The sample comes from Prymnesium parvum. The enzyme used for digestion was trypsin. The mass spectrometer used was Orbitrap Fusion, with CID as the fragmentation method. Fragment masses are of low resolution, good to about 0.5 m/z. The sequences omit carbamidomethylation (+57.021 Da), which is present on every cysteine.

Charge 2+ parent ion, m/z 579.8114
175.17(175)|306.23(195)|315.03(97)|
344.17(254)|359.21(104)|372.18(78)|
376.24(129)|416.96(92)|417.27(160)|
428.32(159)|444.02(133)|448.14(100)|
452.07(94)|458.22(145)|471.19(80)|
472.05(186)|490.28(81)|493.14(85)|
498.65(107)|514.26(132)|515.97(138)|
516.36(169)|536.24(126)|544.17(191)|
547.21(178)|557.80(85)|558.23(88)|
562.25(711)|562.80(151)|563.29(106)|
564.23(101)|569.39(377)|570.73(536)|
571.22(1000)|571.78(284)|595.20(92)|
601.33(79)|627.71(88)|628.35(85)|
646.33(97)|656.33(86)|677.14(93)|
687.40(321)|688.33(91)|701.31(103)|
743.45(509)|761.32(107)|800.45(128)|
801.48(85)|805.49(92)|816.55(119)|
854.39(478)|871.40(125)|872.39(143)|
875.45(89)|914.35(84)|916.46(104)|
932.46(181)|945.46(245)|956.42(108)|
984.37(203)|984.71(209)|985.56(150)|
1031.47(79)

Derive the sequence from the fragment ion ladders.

The precursor at m/z 579.8114, charge 2+, has a neutral mass of 1157.608 Da.

Starting from water plus a proton (19.018), the y series reads from the C-terminus:
y1 175.17: +156.15 = R
y3 359.21: +184.04 = a gap (could be A + L/I, or P + S, in either order)
y4 458.22: +99.01 = V
y6 687.40: +229.18 = a gap (could be D + N, or K/Q + T, in either order)
y7 816.55: +129.15 = E
y8 945.46: +128.91 = E
Intact peptide (MH+) less the final y ion: 213.16 = a gap (could be G + R, or N + V, in either order)

Reading from the N-terminal end, the b series starts at a proton (1.007):
b? 472.05: +471.04 = an unread stretch
b? 701.31: +229.26 = a gap (could be D + N, or K/Q + T, in either order)
b? 800.45: +99.14 = V
b? 871.40: +70.95 = A
b? 984.37: +112.97 = L/I
Subtracting water and the last b ion from MH+: 156.23 = R

What the steps support is [213.16]EE[229.26]VALR; they leave the rest open. L is written for L/I.

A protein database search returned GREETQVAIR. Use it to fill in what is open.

GR weighs 213.123, for the gap of 213.16.
TQ weighs 229.106, for the gap of 229.26.
Total: 1157.615 Da calculated, 1157.608 Da from the precursor.

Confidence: almost certain, 99%
What each peak is: 175.17: y1, 359.21: y3, 458.22: y4, 687.40: y6, 344.17: y6^2, 816.55: y7, 945.46: y8, 472.05: b4, 701.31: b6, 800.45: b7, 871.40: b8, 984.37: b9, 854.39: b8-17, 315.03: a3, 571.22: p-18^2, 688.33: y6 isotope, 801.48: b7 isotope